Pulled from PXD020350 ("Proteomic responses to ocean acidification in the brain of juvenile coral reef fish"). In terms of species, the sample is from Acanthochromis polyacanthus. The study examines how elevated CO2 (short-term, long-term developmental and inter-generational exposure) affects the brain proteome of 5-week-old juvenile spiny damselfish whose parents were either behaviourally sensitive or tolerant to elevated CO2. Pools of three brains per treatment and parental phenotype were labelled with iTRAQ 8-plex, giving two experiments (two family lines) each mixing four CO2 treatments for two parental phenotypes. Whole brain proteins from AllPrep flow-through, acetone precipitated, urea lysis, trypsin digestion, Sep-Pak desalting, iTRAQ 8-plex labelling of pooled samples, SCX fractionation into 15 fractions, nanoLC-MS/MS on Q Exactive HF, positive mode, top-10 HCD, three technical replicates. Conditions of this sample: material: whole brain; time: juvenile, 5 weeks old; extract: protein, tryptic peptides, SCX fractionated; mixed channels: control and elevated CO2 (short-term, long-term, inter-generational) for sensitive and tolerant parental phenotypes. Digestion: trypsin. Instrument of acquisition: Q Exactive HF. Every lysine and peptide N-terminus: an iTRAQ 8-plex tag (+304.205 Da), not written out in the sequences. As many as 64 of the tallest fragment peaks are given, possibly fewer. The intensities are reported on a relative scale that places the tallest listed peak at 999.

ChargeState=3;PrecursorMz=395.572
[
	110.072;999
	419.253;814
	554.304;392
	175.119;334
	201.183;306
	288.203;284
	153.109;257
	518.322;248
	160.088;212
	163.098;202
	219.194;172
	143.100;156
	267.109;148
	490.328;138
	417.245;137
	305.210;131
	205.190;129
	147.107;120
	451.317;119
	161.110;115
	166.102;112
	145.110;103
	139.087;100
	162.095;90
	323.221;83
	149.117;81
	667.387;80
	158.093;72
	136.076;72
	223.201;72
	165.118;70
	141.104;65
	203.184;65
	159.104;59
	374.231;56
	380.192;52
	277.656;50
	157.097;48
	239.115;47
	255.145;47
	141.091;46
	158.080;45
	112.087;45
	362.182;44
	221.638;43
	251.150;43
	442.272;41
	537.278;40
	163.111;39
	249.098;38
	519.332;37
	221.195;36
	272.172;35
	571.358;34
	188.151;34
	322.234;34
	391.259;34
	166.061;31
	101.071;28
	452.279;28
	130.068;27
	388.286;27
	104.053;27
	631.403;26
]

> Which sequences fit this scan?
{"NVIHELR": 0.99}

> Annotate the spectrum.
m/z 110.072: immonium H
m/z 112.087: immonium R-NH3
m/z 158.093: y1-NH3
m/z 175.119: y1
m/z 239.115: int HE-CO
m/z 249.098: int HE-H2O
m/z 251.150: int IH
m/z 267.109: int HE
m/z 277.656: y4++
m/z 288.203: y2
m/z 305.210: cleaved tag
m/z 362.182: int IHE-H2O
m/z 380.192: int IHE
m/z 391.259: a1
m/z 417.245: y3
m/z 419.253: b1
m/z 490.328: a2
m/z 518.322: b2
m/z 537.278: y4-NH3
m/z 554.304: y4
m/z 631.403: b3
m/z 667.387: y5

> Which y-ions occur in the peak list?
y1, y2, y3, y4 and y5.